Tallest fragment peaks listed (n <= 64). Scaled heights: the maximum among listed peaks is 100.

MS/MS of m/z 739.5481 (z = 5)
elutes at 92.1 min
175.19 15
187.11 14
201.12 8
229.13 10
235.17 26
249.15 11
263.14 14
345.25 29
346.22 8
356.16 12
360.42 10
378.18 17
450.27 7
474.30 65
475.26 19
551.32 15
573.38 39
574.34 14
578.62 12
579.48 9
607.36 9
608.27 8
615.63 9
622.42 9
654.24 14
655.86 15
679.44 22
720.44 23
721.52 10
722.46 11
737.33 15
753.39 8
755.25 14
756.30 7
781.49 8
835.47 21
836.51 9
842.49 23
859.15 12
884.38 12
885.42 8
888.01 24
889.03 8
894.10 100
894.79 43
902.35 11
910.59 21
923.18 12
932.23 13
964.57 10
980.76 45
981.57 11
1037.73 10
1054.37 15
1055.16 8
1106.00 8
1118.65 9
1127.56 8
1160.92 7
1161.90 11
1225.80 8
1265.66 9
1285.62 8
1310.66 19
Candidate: MMDFETFLPMLQHISKN(deam)KDTGTYEDFVEGLR
Est. probability: 65%
Not ruled out: MMDFETFLPMLQ(deam)HISKNKDTGTYEDFVEGLR (prob. 10%); MMDFETFLPMLQHISKNKDTGTYEDFVEGLR as its M+1 isotope (prob. 5%)
Source protein: Myosin light chain 3 (MYL3, P08590); Position in protein: 108-138
Explained peaks (best match): 175.19 y(1) | 235.17 a(2) | 263.14 b(2) | 345.25 y(3) | 378.18 b(3) | 474.30 y(4) | 475.26 y(4) iso1 | 573.38 y(5) | 574.34 y(5) iso1 | 654.24 b(5) | 720.44 y(6) | 721.52 y(6) iso1 | 737.33 b(6)-H2O | 755.25 b(6) | 756.30 b(6) iso1 | 835.47 y(7) | 836.51 y(7) iso1 | 884.38 b(7)-H2O | 885.42 b(7)-H2O iso1 | 894.10 y(23)^3 | 902.35 b(7) | 964.57 y(8) | 980.76 y(17)^2 or y(25)^3 | 1127.56 y(9) | 1285.62 y(11)

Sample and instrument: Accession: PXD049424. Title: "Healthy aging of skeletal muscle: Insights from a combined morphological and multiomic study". This one is from Homo sapiens. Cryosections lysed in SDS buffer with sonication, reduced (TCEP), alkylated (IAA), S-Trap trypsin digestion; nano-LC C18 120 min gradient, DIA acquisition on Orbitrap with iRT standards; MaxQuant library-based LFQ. Sample details: material: skeletal muscle biopsy; clinical group: healthy (no neuromuscular disorder); extract: whole tissue protein lysate, tryptic digest. Proteolytic enzyme: trypsin. MS instrument: Orbitrap Fusion Lumos | fragmentation: HCD. MS2 resolution: low (0.5 m/z tolerance).